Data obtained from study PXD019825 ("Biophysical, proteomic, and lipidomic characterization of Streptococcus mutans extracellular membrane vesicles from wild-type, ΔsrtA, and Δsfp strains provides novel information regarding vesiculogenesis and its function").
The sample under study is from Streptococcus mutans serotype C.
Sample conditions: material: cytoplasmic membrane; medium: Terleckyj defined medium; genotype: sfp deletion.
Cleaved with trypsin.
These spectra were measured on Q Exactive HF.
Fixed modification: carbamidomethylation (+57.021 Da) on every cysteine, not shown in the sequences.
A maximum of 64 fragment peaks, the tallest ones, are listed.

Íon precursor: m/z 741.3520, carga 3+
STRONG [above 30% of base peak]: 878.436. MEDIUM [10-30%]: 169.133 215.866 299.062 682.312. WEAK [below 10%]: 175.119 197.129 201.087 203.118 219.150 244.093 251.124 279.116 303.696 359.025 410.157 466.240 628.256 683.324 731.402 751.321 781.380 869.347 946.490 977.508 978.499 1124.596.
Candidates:
- FMMAFINDQFVPVSEYQR | high
PTMs: none
Elemental formula: C102H148N24O28S2
Theoretical neutral mass: 2221.0336 Da
Intensity explained: 68%
Bonds covered: 9 of 17
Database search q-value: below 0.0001
Organism: Streptococcus mutans
Observed mass: 2221.034 Da
Order not fixed by the main ion series: F1-M2, A4-F5, I6-F10, S14-E15, Y16-Q17
Annotated peaks: 169.133 int VP-CO | 175.119 y1+ | 197.129 int VP | 244.093 int DQ | 251.124 a2+ | 279.116 b2+ | 410.157 b3+ | 466.240 y3+ | 628.256 b5+ | 682.312 y5+ | 781.380 y6+ | 878.436 y7+ | 977.508 y8+